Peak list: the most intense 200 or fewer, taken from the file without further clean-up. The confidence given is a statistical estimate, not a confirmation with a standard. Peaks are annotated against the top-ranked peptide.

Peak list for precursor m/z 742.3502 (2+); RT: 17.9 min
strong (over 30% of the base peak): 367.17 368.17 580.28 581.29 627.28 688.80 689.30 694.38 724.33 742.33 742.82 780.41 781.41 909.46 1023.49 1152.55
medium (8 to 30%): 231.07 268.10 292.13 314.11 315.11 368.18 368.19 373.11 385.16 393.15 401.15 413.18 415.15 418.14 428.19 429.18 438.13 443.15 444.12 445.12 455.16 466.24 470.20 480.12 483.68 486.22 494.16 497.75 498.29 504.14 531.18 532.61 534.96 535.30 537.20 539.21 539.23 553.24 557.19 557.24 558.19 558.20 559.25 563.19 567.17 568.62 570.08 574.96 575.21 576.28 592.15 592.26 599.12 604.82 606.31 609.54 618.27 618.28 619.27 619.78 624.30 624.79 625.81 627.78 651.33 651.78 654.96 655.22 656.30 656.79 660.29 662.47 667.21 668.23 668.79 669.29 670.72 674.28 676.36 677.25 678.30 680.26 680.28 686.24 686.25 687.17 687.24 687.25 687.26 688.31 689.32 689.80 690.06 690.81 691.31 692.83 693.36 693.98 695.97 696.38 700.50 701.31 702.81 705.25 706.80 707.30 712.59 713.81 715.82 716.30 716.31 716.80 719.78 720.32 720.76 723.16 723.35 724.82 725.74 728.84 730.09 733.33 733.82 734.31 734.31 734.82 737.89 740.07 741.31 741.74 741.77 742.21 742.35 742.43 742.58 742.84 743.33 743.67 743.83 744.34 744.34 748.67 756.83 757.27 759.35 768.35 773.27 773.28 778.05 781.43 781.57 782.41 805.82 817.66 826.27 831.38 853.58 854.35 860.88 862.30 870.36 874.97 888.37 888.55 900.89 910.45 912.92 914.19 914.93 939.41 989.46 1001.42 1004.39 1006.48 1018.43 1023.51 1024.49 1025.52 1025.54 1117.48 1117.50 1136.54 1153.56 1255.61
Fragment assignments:
  367.17 y3
  466.24 y4
  580.28 y5
  693.36 y6
  780.41 y7
  909.46 y8
  1023.49 y9
  1152.55 y10
  627.28 y11(2+)
  231.07 b2
  575.21 b5
  1018.43 b9
  1117.50 b10
  292.13 y2-H2O
  314.11 b3-H2O
  443.15 b4-H2O
  557.19 b5-H2O
  686.24 b6-H2O
  773.28 b7-H2O
  1001.42 b9-NH3
  733.33 parent-H2O(2+)
  581.29 y5 M+1
  781.41 y7 M+1
  910.45 y8 M+1
  1153.56 y10 M+1
Sequence: ETTENESINVGYK
Match confidence: 0.99
Precursor mass error: +1.4 ppm; Intensity explained: 23%; Bond coverage: 9 of 12; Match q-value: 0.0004; Protein: Photosystem II protein D1 (psbA, P06631); Location: 227-239; Observed mass: 1482.686 Da; Order not shown by the fragments: E1-T2, G11-K13

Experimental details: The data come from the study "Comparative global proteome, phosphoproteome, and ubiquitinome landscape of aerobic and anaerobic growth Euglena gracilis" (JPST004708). Biological source: Euglena gracilis. The proteins underwent trypsin digestion. Low-resolution MS/MS; allow 0.5 m/z on fragment masses.